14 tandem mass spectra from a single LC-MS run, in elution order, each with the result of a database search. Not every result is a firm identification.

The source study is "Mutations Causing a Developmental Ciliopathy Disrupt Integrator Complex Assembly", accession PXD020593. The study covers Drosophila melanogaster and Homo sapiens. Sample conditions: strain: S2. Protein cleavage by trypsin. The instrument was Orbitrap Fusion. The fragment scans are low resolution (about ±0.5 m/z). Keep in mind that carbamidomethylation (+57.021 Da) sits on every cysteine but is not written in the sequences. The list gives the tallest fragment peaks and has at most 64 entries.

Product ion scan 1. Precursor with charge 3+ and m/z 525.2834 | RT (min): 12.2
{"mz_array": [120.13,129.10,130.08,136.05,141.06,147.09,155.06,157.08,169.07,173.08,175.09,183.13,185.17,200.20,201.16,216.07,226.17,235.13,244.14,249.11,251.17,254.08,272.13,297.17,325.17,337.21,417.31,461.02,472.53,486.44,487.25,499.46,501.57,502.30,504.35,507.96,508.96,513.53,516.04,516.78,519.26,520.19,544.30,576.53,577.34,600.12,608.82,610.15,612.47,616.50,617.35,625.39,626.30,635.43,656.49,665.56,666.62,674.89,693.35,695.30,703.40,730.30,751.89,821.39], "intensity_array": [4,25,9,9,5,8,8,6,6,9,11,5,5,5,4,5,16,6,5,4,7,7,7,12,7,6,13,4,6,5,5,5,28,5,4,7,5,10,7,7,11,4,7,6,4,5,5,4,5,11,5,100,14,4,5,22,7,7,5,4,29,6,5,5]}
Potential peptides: unassigned

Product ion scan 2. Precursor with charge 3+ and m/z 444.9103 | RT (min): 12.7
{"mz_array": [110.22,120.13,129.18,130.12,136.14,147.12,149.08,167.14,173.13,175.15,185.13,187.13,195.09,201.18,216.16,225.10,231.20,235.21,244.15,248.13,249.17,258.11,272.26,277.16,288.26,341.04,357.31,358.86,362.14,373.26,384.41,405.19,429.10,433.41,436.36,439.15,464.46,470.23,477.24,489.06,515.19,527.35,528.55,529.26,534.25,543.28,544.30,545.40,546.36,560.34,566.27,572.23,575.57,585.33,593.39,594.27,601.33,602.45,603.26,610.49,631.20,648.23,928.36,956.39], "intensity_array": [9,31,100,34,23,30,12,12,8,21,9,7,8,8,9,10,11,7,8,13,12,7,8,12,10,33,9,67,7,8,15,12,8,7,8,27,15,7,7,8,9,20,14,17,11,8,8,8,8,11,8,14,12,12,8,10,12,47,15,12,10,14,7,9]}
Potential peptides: none found

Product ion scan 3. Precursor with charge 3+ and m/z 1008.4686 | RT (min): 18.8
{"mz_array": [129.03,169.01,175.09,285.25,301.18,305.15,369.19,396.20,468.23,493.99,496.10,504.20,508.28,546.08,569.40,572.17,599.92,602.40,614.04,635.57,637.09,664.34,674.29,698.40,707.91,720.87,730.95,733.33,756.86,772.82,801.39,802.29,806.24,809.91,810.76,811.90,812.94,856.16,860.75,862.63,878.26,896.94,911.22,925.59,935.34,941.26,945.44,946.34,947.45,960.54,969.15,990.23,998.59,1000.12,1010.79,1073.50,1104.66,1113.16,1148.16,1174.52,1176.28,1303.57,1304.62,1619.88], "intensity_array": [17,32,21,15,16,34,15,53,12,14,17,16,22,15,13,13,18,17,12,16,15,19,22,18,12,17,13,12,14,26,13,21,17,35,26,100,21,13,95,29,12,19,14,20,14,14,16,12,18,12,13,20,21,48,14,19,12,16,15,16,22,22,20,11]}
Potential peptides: unidentified

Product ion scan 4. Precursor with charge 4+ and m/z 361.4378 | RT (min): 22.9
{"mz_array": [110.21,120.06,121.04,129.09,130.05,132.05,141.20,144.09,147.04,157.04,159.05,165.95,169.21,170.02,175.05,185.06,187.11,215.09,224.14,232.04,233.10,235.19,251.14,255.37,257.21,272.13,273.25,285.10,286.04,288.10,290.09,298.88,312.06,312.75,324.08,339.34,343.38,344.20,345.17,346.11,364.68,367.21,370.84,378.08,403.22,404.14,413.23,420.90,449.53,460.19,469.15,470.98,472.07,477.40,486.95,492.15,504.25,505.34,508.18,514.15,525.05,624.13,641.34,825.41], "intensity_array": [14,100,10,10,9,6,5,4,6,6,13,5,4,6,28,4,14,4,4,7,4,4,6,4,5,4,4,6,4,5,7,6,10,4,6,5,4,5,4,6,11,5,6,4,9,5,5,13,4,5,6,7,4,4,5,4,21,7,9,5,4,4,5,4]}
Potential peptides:
1. FWHFALHTLDR, firm
Chemical formula: C70H95N19O15; Matched intensity: 45%; Backbone bonds with an ion: 6 of 10
Fragment annotation: 120.06 is Imm-F, 175.05 is y(1), 504.25 is y(4), 110.21 is Imm-H, 159.05 is Imm-W, 312.06 is y(5)-18^2, 403.22 is y(3), 290.09 is y(2), 505.34 is y(4) isotope, 157.04 is y(1)-18, 413.23 is y(7)^2, 641.34 is y(5), 825.41 is y(7), 272.13 is y(2)-18

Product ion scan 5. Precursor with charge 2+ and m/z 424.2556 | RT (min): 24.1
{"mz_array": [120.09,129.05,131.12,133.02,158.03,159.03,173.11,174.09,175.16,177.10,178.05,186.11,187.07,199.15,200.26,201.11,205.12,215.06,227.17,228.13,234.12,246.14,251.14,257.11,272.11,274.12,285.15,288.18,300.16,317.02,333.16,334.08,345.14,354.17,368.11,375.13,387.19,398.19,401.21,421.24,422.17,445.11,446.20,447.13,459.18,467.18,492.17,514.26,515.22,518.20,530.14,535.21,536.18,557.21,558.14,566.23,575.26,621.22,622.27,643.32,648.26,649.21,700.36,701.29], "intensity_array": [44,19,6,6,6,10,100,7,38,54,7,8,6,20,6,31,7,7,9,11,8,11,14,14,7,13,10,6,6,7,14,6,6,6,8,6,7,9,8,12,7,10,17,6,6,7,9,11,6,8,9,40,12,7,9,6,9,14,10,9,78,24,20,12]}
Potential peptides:
1. FGELLLR, good
Chemical formula: C40H66N10O10; Matched intensity: 18%; Backbone bonds with an ion: 6 of 6
Fragment annotation: 177.10 is a(2), 175.16 is y(1), 700.36 is y(6), 701.29 is y(6) isotope, 514.26 is y(4), 643.32 is y(5), 401.21 is y(3), 205.12 is b(2), 288.18 is y(2), 158.03 is y(1)-17

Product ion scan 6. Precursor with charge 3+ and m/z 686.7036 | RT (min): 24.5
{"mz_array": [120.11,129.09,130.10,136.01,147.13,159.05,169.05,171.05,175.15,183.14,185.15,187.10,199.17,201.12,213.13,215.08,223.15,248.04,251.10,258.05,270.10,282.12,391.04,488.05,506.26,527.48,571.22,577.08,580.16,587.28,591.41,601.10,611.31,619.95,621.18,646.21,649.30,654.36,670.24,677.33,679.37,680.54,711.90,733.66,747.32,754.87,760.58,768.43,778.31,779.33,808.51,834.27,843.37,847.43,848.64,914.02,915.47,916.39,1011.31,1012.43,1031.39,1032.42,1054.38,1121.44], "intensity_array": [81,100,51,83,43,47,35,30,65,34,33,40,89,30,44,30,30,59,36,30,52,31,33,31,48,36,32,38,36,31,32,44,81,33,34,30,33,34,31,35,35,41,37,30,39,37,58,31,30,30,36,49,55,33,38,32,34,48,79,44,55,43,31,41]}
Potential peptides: no confident match

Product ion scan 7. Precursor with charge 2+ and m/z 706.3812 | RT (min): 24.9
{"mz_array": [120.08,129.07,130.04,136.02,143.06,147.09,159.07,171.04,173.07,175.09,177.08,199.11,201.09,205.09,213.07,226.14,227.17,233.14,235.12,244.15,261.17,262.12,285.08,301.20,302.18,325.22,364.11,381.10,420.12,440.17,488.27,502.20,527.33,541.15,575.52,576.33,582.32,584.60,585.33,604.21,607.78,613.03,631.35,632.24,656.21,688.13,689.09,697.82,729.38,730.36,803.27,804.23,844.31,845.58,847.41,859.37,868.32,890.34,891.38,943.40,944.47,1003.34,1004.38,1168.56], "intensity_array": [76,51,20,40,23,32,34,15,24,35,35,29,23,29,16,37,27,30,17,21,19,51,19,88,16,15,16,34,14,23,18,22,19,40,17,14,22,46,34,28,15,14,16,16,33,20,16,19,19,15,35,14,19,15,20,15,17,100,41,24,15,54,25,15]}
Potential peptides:
1. AATPQVDFPALPGK, firm
Chemical formula: C65H102N16O19; Matched intensity: 25%; Backbone bonds with an ion: 8 of 13
Fragment annotation: 301.20 is y(3), 120.08 is Imm-F, 129.07 is y(1)-18, 226.14 is b(3)-18, 147.09 is y(1), 943.40 is y(9), 143.06 is b(2), 582.32 is y(6), 244.15 is b(3), 844.31 is y(8), 729.38 is y(7), 1168.56 is y(11), 944.47 is y(9) isotope

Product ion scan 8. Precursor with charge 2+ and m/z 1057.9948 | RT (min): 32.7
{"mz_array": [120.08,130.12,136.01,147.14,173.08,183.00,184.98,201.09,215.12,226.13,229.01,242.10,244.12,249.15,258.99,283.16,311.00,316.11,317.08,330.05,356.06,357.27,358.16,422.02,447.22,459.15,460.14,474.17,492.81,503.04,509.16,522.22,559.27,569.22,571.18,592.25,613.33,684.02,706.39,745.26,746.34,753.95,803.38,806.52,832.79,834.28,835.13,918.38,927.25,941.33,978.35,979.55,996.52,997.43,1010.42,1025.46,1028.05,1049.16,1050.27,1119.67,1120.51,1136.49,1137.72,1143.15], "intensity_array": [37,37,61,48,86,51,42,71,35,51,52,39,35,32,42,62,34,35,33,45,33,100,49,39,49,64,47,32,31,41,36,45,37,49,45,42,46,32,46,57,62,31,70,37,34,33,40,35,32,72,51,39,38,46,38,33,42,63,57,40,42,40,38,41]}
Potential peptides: unknown

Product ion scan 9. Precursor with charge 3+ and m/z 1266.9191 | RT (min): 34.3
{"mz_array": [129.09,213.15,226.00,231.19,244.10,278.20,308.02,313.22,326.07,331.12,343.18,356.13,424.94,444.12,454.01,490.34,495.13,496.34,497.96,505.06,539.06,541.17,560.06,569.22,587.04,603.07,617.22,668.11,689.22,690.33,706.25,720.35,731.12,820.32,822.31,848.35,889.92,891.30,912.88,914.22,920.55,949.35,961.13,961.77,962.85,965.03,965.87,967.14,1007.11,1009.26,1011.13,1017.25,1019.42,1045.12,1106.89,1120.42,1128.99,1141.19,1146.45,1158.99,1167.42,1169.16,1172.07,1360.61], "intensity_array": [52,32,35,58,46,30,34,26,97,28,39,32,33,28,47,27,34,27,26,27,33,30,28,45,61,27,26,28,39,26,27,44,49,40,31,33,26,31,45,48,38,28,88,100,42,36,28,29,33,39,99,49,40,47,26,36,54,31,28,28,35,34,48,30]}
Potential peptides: none found

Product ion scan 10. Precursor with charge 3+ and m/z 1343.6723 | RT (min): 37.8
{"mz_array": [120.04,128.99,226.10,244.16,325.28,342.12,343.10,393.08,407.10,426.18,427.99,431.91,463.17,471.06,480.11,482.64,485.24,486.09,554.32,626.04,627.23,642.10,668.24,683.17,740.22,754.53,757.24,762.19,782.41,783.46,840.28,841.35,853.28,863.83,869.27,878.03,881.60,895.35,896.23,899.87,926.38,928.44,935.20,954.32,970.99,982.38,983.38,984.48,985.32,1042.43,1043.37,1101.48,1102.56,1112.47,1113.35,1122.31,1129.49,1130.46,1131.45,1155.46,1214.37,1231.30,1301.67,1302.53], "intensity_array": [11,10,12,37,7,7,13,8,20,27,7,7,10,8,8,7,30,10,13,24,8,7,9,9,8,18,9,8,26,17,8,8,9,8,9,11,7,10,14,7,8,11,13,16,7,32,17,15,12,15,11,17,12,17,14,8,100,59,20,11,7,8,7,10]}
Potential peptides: none found

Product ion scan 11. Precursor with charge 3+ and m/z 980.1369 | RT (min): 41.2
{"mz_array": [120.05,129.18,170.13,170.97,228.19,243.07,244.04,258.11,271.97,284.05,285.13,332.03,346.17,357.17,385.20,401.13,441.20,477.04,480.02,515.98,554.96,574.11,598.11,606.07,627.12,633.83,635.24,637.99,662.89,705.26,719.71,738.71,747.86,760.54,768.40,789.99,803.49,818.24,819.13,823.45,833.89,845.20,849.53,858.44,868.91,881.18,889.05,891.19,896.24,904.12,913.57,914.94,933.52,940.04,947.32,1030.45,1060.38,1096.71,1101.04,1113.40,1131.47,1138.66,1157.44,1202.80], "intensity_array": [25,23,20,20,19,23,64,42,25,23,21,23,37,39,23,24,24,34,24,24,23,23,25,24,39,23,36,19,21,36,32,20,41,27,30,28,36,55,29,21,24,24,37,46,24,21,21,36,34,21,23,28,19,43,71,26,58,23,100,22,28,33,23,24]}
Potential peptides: no reliable match

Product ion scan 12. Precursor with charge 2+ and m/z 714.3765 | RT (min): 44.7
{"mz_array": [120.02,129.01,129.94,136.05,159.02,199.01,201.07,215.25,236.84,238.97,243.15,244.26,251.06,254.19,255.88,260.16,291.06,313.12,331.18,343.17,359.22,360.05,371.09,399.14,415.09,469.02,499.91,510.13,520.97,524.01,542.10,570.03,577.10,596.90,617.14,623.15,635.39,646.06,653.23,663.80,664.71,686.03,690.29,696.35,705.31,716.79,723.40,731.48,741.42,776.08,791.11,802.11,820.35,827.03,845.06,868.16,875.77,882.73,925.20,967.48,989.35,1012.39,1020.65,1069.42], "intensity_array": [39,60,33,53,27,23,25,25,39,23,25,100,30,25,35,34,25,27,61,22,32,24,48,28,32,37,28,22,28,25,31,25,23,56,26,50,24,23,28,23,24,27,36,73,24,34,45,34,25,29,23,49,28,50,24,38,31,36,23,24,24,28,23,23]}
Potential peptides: no confident match

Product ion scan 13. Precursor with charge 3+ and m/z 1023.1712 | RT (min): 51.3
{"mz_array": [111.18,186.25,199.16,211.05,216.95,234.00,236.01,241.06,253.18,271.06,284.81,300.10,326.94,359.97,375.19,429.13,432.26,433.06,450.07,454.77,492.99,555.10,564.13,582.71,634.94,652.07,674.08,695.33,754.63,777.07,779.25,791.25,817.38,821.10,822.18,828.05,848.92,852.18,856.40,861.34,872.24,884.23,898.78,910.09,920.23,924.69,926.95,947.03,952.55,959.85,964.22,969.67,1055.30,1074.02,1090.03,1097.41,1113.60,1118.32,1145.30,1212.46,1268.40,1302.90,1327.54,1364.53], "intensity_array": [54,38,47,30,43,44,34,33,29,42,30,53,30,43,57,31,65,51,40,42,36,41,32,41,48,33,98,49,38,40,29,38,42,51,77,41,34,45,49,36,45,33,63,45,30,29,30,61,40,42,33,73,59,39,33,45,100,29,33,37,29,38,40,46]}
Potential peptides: no reliable match

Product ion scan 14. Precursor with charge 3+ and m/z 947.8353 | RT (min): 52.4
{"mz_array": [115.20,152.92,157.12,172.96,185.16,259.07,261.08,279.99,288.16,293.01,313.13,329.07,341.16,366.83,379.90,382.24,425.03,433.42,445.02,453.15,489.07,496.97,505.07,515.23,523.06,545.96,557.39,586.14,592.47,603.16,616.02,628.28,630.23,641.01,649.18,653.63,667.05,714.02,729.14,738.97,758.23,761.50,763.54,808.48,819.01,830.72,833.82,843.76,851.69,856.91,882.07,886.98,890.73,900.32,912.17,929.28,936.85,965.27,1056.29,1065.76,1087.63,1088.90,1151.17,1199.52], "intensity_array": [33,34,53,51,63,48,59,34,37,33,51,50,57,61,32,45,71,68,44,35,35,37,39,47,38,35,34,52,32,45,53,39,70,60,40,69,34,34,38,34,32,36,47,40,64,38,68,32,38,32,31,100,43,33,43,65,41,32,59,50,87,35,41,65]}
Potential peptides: none found